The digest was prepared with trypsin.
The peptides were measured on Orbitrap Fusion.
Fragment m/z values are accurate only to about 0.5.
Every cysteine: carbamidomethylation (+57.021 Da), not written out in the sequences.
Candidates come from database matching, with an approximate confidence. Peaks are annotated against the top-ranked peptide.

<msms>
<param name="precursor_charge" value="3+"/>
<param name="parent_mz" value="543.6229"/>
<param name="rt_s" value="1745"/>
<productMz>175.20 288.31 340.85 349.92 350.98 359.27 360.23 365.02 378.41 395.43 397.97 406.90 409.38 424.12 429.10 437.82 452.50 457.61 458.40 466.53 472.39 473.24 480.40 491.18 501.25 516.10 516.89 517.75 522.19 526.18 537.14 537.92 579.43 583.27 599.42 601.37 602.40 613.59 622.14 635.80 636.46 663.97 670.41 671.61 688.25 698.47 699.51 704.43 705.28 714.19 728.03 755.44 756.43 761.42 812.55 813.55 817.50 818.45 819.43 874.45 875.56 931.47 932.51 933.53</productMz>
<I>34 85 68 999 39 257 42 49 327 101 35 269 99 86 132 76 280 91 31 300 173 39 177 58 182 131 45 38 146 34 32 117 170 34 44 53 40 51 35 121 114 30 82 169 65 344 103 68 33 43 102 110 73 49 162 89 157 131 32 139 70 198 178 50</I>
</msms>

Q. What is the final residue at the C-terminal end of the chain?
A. Arginine, written R.

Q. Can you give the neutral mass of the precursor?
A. With 1.00728 as the proton mass, (m/z − 1.00728) × 3 = 1627.847 Da.

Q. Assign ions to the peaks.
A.
175.20  y_1+
288.31  y_2+
359.27  y_3+
472.39  y_4+
601.37  y_5+
698.47  y_6+
349.92  y_6++
755.44  y_7+
378.41  y_7++
812.55  y_8+
406.90  y_8++
480.40  y_9++
516.10  y_10++
599.42  b_5+
670.41  b_6+
817.50  b_7+
409.38  b_7++
874.45  b_8+
437.82  b_8++
931.47  b_9+
466.53  b_9++
579.43  b_11++
635.80  b_12++
671.61  b_13++
728.03  b_14++
537.92  parent-H2O+++
360.23  y_3+ 13C
473.24  y_4+ 13C
699.51  y_6+ 13C
813.55  y_8+ 13C
875.56  b_8+ 13C

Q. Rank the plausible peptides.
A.
* INHAYAFGGPELAIR (confidence 0.99)

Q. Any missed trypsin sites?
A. No.